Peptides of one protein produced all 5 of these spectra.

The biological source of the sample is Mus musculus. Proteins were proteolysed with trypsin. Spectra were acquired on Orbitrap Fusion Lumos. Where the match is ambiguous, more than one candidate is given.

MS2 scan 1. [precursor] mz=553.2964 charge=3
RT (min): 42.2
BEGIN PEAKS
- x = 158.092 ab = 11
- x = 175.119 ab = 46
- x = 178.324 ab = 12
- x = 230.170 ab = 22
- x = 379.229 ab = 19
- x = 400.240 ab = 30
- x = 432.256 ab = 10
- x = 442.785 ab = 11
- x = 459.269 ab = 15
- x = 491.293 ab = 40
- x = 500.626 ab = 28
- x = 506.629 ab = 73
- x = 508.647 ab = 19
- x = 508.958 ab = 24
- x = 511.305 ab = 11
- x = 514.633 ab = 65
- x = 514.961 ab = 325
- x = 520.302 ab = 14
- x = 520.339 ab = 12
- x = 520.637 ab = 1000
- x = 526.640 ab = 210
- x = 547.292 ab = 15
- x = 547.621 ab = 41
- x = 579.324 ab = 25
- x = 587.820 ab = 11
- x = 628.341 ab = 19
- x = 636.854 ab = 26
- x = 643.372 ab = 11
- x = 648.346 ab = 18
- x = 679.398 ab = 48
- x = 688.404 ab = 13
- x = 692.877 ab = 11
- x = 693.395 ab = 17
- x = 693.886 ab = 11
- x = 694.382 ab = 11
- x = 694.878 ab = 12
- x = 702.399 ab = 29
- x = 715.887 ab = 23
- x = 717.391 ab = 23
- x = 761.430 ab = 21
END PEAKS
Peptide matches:
  (tmt)-RQERLS(ph)FSGLR	very strong
Annotation:
| m/z | ion |
|---|---|
| 175.119 | y1 |
| 432.256 | y4 |
| 579.324 | y5 |
| 643.372 | b3 |
| 400.240 | b4(2+) |
| 158.092 | y1-NH3 |
| 648.346 | y6-H3PO4 |
| 761.430 | y7-H3PO4 |
| 459.269 | y8-H3PO4(2+) |
| 587.820 | y10-H3PO4(2+) |
| 491.293 | b6-H3PO4(2+) |
| 636.854 | b9-H3PO4(2+) |
| 693.395 | b10-H3PO4(2+) |
| 520.637 | parent-H3PO4(3+) |
| 547.292 | parent-H2O(3+) |
| 547.621 | parent-NH3(3+) |
| 230.170 | cleaved tag |

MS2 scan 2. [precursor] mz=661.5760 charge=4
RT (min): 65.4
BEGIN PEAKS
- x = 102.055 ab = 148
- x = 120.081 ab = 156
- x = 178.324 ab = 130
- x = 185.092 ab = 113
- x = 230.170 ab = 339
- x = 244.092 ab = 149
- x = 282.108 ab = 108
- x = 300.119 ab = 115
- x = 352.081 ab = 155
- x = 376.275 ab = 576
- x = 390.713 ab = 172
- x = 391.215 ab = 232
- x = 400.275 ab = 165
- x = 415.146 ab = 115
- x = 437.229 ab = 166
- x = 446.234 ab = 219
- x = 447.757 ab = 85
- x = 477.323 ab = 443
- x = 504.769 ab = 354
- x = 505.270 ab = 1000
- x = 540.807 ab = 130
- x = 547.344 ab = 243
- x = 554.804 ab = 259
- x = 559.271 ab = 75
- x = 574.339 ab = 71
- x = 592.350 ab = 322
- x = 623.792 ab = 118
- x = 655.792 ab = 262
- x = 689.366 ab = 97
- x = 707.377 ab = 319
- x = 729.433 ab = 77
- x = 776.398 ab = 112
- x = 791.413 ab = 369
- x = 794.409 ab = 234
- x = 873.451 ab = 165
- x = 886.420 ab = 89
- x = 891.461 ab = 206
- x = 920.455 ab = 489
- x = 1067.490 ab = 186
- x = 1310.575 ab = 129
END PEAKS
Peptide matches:
  (tmt)-GLFDEEM(ox)NEILTDPSDDTK(tmt)	very strong
Annotation:
| m/z | ion |
|---|---|
| 376.275 | y1 |
| 477.323 | y2 |
| 592.350 | y3 |
| 707.377 | y4 |
| 794.409 | y5 |
| 891.461 | y6 |
| 446.234 | y6(2+) |
| 400.275 | b2 |
| 547.344 | b3 |
| 791.413 | b5 |
| 920.455 | b6 |
| 1067.490 | b7 |
| 1310.575 | b9 |
| 574.339 | y3-H2O |
| 689.366 | y4-H2O |
| 776.398 | y5-H2O |
| 873.451 | y6-H2O |
| 437.229 | y6-H2O(2+) |
| 185.092 | int. PS |
| 244.092 | int. NE |
| 282.108 | int. DPS-H2O |
| 300.119 | int. DPS |
| 415.146 | int. DPSD |
| 102.055 | immonium E |
| 120.081 | immonium F |
| 230.170 | cleaved tag |

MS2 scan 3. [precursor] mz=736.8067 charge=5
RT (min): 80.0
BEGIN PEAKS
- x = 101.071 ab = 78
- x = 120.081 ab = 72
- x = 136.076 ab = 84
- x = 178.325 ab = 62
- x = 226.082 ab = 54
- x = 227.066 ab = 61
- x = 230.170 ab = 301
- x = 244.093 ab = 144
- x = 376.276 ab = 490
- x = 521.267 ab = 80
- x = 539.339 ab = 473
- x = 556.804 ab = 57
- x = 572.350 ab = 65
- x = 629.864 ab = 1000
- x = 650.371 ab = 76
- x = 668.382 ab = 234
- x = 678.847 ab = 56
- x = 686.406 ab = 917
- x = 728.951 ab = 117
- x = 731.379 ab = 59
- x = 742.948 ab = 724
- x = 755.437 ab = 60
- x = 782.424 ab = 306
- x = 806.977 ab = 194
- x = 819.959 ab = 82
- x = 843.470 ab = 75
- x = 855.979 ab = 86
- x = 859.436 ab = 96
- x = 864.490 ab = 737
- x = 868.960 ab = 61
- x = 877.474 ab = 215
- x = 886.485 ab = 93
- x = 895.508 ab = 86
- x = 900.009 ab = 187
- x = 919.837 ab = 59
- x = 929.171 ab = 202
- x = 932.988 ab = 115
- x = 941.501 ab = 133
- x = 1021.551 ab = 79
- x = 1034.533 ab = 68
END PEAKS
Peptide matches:
  (tmt)-TITVTRLEDLLQDAQDEK(tmt)EQLNEYK(tmt)	very strong
Annotation:
| m/z | ion |
|---|---|
| 376.276 | y1 |
| 539.339 | y2 |
| 668.382 | y3 |
| 782.424 | y4 |
| 895.508 | y5 |
| 755.437 | y8(2+) |
| 819.959 | y9(2+) |
| 877.474 | y10(2+) |
| 941.501 | y11(2+) |
| 1034.533 | y13(2+) |
| 572.350 | b8(2+) |
| 629.864 | b9(2+) |
| 686.406 | b10(2+) |
| 742.948 | b11(2+) |
| 806.977 | b12(2+) |
| 864.490 | b13(2+) |
| 900.009 | b14(2+) |
| 1021.551 | b16(2+) |
| 843.470 | b18(3+) |
| 886.485 | b19(3+) |
| 929.171 | b20(3+) |
| 650.371 | y3-H2O |
| 868.960 | y10-NH3(2+) |
| 932.988 | y11-NH3(2+) |
| 855.979 | b13-NH3(2+) |
| 244.093 | int. QD |
| 731.379 | int. DEK(tmt)E |
| 101.071 | immonium Q |
| 136.076 | immonium Y |
| 230.170 | cleaved tag |

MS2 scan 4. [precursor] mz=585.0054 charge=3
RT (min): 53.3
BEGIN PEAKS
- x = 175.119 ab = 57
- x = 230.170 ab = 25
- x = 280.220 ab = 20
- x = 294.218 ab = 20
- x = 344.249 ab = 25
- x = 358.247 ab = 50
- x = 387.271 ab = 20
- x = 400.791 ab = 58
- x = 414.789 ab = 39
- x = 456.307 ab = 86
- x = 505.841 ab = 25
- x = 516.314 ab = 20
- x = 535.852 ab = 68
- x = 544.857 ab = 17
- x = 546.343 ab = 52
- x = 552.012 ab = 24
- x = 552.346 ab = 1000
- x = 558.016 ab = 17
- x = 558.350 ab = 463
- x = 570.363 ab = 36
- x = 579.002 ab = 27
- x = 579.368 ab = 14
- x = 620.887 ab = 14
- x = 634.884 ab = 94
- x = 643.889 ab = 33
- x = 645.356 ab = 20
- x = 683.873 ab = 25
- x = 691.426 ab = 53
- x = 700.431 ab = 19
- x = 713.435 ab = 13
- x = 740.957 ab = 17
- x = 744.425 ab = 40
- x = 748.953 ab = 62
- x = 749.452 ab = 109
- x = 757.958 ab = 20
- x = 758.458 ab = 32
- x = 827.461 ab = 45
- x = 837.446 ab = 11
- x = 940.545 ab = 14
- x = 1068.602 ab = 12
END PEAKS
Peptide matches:
  (tmt)-K(tmt)QIT(ph)VEELVR	very strong
Annotation:
| m/z | ion |
|---|---|
| 175.119 | y1 |
| 387.271 | y3 |
| 516.314 | y4 |
| 645.356 | y5 |
| 744.425 | y6 |
| 294.218 | b1(2+) |
| 358.247 | b2(2+) |
| 414.789 | b3(2+) |
| 683.873 | b7(2+) |
| 827.461 | y7-H3PO4 |
| 940.545 | y8-H3PO4 |
| 1068.602 | y9-H3PO4 |
| 456.307 | b4-H3PO4(2+) |
| 505.841 | b5-H3PO4(2+) |
| 570.363 | b6-H3PO4(2+) |
| 634.884 | b7-H3PO4(2+) |
| 691.426 | b8-H3PO4(2+) |
| 740.957 | b9-H3PO4(2+) |
| 552.346 | parent-H3PO4(3+) |
| 579.002 | parent-H2O(3+) |
| 230.170 | cleaved tag |

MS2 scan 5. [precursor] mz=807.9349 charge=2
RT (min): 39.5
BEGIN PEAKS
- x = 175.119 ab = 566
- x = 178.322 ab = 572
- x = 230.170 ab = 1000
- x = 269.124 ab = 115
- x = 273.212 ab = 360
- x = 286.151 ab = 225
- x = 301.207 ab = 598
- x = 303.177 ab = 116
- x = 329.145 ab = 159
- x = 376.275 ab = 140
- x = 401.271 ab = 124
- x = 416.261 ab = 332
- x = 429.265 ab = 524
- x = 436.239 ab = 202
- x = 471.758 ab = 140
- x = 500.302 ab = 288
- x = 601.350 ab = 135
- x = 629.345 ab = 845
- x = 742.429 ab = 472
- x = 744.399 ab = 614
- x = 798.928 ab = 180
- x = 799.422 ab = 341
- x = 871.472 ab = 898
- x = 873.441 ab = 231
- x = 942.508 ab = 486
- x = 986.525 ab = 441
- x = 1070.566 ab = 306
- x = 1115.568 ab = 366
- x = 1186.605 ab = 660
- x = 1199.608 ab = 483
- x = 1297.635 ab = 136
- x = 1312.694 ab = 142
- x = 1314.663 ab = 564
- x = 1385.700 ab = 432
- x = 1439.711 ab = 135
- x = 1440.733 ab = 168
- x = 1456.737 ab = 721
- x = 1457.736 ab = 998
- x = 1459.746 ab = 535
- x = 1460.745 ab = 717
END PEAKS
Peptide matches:
  (tmt)-AQAELEAQELQR	very strong
Annotation:
| m/z | ion |
|---|---|
| 175.119 | y1 |
| 303.177 | y2 |
| 416.261 | y3 |
| 744.399 | y6 |
| 873.441 | y7 |
| 986.525 | y8 |
| 1115.568 | y9 |
| 1186.605 | y10 |
| 1314.663 | y11 |
| 301.207 | b1 |
| 429.265 | b2 |
| 500.302 | b3 |
| 629.345 | b4 |
| 742.429 | b5 |
| 871.472 | b6 |
| 942.508 | b7 |
| 1070.566 | b8 |
| 1199.608 | b9 |
| 1312.694 | b10 |
| 286.151 | y2-NH3 |
| 1297.635 | y11-NH3 |
| 273.212 | a1 |
| 401.271 | a2 |
| 601.350 | a4 |
| 798.928 | parent-H2O(2+) |
| 799.422 | parent-NH3(2+) |
| 329.145 | int. QAE |
| 230.170 | cleaved tag |

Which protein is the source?
Plectin (Plec, Q9QXS1).